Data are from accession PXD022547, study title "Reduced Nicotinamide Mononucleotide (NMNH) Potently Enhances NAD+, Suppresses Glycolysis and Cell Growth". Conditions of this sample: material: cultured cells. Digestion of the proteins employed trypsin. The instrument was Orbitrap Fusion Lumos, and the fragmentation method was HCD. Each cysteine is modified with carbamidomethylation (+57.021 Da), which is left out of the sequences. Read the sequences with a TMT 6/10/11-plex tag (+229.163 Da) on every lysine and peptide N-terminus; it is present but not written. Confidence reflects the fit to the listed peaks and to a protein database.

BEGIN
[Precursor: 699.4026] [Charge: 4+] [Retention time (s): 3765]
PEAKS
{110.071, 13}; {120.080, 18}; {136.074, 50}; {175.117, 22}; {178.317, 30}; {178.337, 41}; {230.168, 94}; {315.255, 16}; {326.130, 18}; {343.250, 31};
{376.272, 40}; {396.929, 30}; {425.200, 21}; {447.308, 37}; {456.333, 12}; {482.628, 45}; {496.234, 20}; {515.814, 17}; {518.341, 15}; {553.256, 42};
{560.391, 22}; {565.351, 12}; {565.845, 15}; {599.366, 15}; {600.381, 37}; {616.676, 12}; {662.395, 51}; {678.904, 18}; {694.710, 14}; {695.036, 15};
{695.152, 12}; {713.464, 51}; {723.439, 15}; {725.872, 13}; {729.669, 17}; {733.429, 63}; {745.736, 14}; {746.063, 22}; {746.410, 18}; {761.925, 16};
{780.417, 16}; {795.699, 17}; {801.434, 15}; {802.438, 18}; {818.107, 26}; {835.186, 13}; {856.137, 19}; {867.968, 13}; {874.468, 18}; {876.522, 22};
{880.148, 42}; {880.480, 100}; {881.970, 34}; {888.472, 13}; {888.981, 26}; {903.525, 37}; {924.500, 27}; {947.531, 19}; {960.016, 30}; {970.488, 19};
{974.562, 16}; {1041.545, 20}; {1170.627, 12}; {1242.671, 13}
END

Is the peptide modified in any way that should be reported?
No modification to report.

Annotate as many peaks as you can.
376.272 -> y1+ +K | 447.308 -> y2+ +A | 560.391 -> y3+ +I | 396.929 -> y6+++ +KRD | 723.439 -> y8++ +QE | 482.628 -> y8+++ | 888.981 -> y11++ +SED | 924.500 -> y12++ +A | 616.676 -> y12+++ | 960.016 -> y13++ +A | 1041.545 -> y14++ +Y | 694.710 -> y14+++ | 780.417 -> y17+++ +GSL | 818.107 -> y18+++ +L | 343.250 -> b1+ +I | 456.333 -> b2+ +L | 600.381 -> b4+ +GS | 713.464 -> b5+ +L | 876.522 -> b6+ +Y | 745.736 -> b16+++ | 880.480 -> y11-NH3++ | 315.255 -> a1+ | 695.152 -> precursor-NH3++++ | 136.074 -> Imm-Y | 230.168 -> whole tag

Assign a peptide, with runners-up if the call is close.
{"ILGSLYAASEDQEKRDIAK": "confident"}